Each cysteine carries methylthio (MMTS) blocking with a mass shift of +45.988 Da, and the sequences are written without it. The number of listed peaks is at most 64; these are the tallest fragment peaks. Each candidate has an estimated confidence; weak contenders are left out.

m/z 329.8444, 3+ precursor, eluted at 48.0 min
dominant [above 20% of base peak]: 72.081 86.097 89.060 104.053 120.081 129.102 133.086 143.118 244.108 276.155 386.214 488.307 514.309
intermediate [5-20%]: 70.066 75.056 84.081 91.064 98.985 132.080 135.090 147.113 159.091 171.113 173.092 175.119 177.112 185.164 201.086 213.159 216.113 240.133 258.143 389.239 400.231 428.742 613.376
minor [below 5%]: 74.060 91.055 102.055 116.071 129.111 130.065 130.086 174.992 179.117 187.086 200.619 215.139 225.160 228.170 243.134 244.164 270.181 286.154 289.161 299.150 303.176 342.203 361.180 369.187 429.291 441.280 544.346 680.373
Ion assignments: 175.119 is y1; 289.161 is y2; 386.214 is y3; 514.309 is y4; 613.376 is y5; 400.231 is y6 2+; 428.742 is y7 2+; 369.187 is y3-NH3; 70.066 is immonium P; 72.081 is immonium V; 84.081 is immonium K-NH3; 104.053 is immonium M; 159.091 is immonium W
First choice: MGWVKPNR [99%]
PTMs: none; Chemical formula: C44H70N14O10S; Precursor error: -0.6 ppm; Intensity explained: 27%; Source protein: ATP-dependent permease PDR12 (PDR12, Q02785)

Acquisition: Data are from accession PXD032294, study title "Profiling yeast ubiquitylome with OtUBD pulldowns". The sample analysed here came from Saccharomyces cerevisiae. The protease here was trypsin. Run on Q Exactive.